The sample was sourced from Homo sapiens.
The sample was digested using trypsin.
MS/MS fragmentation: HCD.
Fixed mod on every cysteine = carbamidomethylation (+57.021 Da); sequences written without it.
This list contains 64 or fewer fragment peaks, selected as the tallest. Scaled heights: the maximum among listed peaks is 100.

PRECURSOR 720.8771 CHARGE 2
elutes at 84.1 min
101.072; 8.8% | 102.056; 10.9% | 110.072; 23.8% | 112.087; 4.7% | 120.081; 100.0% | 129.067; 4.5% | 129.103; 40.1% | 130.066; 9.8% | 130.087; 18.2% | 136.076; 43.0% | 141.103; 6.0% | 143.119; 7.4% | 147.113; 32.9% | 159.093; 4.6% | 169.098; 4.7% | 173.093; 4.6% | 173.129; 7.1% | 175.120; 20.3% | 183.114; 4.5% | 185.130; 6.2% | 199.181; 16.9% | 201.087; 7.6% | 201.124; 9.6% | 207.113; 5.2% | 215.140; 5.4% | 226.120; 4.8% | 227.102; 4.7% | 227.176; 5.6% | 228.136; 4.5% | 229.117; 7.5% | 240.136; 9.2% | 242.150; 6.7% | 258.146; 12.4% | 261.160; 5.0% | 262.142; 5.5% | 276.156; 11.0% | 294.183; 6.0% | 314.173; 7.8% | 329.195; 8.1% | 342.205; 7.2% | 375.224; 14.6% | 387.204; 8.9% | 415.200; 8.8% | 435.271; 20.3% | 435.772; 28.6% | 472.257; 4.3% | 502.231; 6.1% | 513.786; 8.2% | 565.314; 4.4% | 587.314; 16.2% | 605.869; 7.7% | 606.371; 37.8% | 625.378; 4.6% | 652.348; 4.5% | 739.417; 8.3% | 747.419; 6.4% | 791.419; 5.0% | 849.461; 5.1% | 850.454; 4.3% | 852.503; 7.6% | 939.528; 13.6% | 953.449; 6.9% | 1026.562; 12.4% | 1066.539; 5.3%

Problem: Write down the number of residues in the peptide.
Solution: 13 residues long.

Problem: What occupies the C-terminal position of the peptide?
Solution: It is lysine (K).

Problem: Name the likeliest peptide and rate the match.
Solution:
1. [Gln->pyro-Glu]-QGVFSSLNHIVEK [99%]

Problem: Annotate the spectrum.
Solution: 147.11 y1, 276.16 y2, 375.22 y3, 625.38 y5, 739.42 y6, 852.50 y7, 939.53 y8, 1026.56 y9, 513.79 y9++, 587.31 y10++, 415.20 b4, 502.23 b5, 953.45 b9, 1066.54 b10, 129.10 y1-H2O, 130.09 y1-NH3, 258.15 y2-H2O, 240.14 a3, 387.20 a4, 173.13 int. SL-CO, 183.11 int. SL-H2O, 201.12 int. SL, 228.14 int. LN, 229.12 int. VE, 342.21 int. IVE, 101.07 imm. Q, 102.06 imm. E, 110.07 imm. H, 120.08 imm. F